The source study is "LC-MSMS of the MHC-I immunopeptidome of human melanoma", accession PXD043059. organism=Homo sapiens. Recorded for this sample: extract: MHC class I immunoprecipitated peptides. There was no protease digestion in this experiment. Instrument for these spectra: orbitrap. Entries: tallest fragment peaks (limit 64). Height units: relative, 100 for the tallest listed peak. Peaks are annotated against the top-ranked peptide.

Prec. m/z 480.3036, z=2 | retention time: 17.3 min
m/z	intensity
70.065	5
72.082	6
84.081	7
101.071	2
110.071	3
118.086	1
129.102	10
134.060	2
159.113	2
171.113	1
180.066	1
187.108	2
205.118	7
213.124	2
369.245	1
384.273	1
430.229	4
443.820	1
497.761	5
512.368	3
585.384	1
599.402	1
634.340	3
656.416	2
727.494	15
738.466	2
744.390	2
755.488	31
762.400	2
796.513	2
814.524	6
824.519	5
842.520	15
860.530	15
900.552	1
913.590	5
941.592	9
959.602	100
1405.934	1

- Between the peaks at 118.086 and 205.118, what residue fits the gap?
  Observed 87.032, residue mass 87.032, matched to serine (S).

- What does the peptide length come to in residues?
  Residue count: 9.

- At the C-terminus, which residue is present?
  It is valine (V).

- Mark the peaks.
  prec: 959.602
b(7): 755.488
b(8): 842.520
a(7): 727.494
y(2): 205.118
imm K-NH3: 84.081
imm V: 72.082
a(8): 814.524
b(8)-H2O: 824.519
y(5)-H2O: 430.229
b(4): 512.368
b(7)-NH3: 738.466
b(6): 656.416
y(2)-H2O: 187.108
b(3): 384.273
b(5): 599.402
b(7)-H2O++: 369.245
y(1): 118.086

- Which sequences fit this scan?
  RVKKSGVSV
P(correct): 0.99
Alternatives: n/a

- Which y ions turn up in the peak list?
  y1 and y2.

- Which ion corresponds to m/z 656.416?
  m/z 656.416 represents b(6), namely the first 6 residues (RVKKSG), charge 1+.

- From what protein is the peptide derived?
  Zinc finger ZZ-type and EF-hand domain-containing protein 1 (ZZEF1, O43149), residues 383 to 391.

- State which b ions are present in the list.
  b3, b4, b5, b6, b7 and b8.